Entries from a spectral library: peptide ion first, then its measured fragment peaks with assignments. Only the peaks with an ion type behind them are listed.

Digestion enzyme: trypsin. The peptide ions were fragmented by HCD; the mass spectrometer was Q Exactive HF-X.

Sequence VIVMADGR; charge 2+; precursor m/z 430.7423
112.089 ... 0.073 R-NH3 immonium
157.111 ... 0.039 y_1-H2O
158.094 ... 0.210 y_1-NH3
175.121 ... 1.000 y_1
185.167 ... 0.533 a_2
213.163 ... 0.259 b_2
215.116 ... 0.041 y_2-NH3
232.143 ... 0.269 y_2
418.210 ... 0.108 y_4
549.250 ... 0.192 y_5
648.321 ... 0.504 y_6
761.405 ... 0.035 y_7
Estimated probability: 0.99